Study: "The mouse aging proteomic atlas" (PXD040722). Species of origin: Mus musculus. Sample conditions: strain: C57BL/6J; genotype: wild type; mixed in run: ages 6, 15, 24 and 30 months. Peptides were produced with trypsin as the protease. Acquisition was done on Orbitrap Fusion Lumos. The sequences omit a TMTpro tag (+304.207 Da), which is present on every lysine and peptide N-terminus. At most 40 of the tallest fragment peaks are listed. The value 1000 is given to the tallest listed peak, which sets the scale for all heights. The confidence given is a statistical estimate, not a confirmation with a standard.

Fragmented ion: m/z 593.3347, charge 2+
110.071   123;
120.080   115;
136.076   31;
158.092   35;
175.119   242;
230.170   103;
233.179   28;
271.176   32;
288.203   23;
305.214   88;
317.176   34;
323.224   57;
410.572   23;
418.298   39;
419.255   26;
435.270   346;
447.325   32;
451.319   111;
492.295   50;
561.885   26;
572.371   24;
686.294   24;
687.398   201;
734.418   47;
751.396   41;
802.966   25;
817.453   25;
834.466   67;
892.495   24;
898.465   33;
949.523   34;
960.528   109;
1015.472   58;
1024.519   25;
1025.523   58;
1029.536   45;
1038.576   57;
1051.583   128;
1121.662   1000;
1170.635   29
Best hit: M(+15.99)LADFLR - 98%
Calculated mass: 1184.6548 Da
Mass error: +0.0 ppm
Backbone bonds with an ion: 4 of 6
Species: Mus musculus
Residues whose order the peaks leave open: L2-D4
Identified fragments: 175.12 (y1) | 288.20 (y2) | 435.27 (y3) | 734.42 (y6) | 751.40 (b4) | 898.47 (b5) | 158.09 (y1-NH3) | 271.18 (y2-NH3) | 572.37 (b3-CH4SO) | 687.40 (b4-CH4SO) | 834.47 (b5-CH4SO) | 120.08 (imm. F) | 305.21 (intact tag)